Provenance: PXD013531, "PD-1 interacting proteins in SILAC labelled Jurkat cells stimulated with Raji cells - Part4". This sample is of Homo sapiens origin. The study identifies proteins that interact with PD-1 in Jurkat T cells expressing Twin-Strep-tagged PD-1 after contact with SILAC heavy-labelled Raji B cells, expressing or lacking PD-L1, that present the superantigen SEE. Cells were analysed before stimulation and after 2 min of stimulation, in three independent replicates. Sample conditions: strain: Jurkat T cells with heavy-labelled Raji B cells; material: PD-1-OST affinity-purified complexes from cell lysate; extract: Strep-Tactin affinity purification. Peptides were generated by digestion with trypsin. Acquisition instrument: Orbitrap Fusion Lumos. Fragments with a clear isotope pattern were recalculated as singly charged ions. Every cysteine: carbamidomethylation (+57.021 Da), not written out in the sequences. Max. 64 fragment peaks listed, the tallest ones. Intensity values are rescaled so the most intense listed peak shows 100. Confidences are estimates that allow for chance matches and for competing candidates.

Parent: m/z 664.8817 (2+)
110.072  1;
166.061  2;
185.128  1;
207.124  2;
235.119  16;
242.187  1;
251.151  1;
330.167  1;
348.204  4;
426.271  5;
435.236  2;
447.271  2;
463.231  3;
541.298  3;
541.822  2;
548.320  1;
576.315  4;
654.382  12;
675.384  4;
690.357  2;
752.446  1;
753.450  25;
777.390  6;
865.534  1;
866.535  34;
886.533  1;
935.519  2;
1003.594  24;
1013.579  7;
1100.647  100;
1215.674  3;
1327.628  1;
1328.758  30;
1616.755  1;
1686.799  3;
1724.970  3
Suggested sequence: LDPHLVLDQLR[Label:13C(6)15N(4)]
Estimated confidence: 99%
PTMs: a heavy SILAC label on R11; Chemical formula: C53[13C]6H99N13[15N]4O17; Monoisotopic mass: 1327.7488 Da; Share of listed intensity explained: 90%; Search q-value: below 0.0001; Measured neutral mass: 1327.749 Da
Fragment matches:
- 1100.647: y_9+
- 866.535: y_7+
- 1328.758: precursor+
- 753.450: y_6+
- 1003.594: y_8+
- 235.119: internal PH
- 654.382: y_5+
- 426.271: y_3+
- 576.315: b_5+
- 675.384: b_6+
- 348.204: internal PHL
- 541.298: y_4+
- 463.231: b_4+
- 1215.674: y_10+
- 541.822: y_9-H2O++
- 447.271: internal PHLV
- 207.124: internal PH-CO
- 435.236: a_4+
- 251.151: internal HL
- 548.320: a_5+
- 185.128: y_1+
- 110.072: imm H